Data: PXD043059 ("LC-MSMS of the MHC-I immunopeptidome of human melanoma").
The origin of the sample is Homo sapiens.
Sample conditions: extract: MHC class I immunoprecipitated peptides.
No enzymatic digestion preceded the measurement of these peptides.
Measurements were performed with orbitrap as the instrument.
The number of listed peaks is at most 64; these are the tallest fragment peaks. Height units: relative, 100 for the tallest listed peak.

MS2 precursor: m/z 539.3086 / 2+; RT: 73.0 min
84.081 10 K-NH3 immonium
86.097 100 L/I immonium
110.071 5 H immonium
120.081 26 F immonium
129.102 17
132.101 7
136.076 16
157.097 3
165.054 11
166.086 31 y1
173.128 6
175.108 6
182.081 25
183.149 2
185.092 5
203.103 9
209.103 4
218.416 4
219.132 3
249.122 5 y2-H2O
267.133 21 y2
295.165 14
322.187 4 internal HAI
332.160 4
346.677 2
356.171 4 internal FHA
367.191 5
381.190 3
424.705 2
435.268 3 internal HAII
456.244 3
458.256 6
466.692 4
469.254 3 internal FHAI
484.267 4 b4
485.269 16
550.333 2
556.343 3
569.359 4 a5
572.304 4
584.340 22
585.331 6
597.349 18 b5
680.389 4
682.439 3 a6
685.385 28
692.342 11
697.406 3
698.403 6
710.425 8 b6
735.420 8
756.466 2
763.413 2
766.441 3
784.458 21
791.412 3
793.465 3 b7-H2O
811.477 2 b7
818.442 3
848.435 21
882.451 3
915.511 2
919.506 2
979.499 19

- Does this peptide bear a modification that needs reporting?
  No modifications to list.

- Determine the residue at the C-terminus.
  Phenylalanine (F).

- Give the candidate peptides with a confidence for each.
  * KFHAIITTF (prob. 99%)